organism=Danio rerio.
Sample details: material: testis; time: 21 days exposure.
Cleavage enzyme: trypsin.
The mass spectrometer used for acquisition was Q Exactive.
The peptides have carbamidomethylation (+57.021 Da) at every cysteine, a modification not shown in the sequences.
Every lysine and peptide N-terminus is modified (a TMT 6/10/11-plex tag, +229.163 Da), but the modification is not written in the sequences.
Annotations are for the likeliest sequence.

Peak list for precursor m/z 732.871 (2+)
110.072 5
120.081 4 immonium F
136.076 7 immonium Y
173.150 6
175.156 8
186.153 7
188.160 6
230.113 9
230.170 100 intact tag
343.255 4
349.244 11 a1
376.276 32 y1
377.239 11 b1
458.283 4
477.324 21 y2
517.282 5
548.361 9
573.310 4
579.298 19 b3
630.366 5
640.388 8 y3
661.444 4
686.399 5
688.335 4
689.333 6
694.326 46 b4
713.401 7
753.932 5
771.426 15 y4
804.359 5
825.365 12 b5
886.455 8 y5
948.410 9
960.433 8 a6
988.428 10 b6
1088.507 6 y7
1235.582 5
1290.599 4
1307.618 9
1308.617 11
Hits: {"FSDDMYTK": "99%"}
Mods: only the fixed ones; Chemical formula: C60[13C]8H103N11[15N]2O20S; Theoretical neutral mass: 1463.7372 Da; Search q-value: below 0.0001; Protein: NAD(P) transhydrogenase, mitochondrial isoform X1 (nnt, A0AC58I8H8); Species: Danio rerio